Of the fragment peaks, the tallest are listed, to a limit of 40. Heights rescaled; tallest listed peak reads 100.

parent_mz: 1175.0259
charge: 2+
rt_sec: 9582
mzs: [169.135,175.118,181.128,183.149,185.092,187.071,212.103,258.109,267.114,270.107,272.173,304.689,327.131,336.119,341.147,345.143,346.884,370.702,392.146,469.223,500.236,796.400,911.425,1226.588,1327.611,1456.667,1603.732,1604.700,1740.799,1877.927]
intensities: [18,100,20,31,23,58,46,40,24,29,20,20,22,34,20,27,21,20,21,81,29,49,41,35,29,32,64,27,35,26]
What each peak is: 175.12 [y1+ +R], 469.22 [y3+ +MY], 796.40 [y6+ +VLD], 911.43 [y7+ +D], 1226.59 [y10+ +TVD], 1327.61 [y11+ +T], 1456.67 [y12+ +E], 1603.73 [y13+ +F], 1740.80 [y14+ +H], 336.12 [b3+ +GYD], 187.07 [internal-DA]
Suggested sequence: GYDATTHFETTVDDVLDMYR - secure, 99%
Mods: none; Theoretical neutral mass: 2348.0267 Da; Bonds covered: 10 of 19; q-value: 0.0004; Taxon: Chlamydomonas reinhardtii; Order taken from the database: G1-D3, A4-T6, T11-D13, V15-D17, M18-Y19

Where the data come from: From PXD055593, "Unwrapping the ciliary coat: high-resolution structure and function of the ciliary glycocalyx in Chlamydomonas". Sample species: Chlamydomonas reinhardtii. The study characterises the ciliary glycocalyx of Chlamydomonas reinhardtii, whose main component is the mucin-like glycoprotein FMG1B, using cryo-EM, cryo-ET and proteomics, and compares wild type with fmg1b and fmg1a-fmg1b mutants. The runs deposited here are in-source CID LC-MS/MS analyses of isolated cilia from the wild-type strain, used to identify N-glycosites of FMG1B. Proteolysis: trypsin. The fragmentation method was HCD, and the measurements were made on Q Exactive HF.